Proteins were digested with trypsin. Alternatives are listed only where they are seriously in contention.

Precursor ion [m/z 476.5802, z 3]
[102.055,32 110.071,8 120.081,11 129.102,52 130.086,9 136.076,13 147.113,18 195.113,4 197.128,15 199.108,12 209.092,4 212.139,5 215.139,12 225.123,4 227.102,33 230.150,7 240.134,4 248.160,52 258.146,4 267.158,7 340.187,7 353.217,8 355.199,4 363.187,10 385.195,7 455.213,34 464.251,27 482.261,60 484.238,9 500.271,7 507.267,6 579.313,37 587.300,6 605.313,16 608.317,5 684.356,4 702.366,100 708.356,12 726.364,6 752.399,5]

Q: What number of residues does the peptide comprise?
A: It has 12 residues.

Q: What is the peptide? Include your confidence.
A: EIKEPEPELDTK
Certainty: 0.98

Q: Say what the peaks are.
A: 702.366 = y6+; 482.261 = b4-H2O+; 248.160 = y2+; 129.102 = y1-H2O+; 579.313 = b5-H2O+; 455.213 = int PELD; 227.102 = int EP; 102.055 = a1+; 147.113 = y1+; 605.313 = y5+; 215.139 = a2+; 199.108 = int EP-CO; 708.356 = b6-H2O+; 363.187 = y3+; 130.086 = y1-NH3+; 484.238 = int KEPE; 353.217 = b3-H2O+; 230.150 = y2-H2O+; 500.271 = b4+; 340.187 = int PEL; 587.300 = y5-H2O+; 726.364 = b6+; 258.146 = int KE; 684.356 = y6-H2O+; 240.134 = int KE-H2O; 355.199 = int KEP; 209.092 = int EP-H2O; 225.123 = b2-H2O+

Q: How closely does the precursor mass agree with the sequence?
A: The calculated m/z comes out at 476.5803, for an error of -0.3 ppm.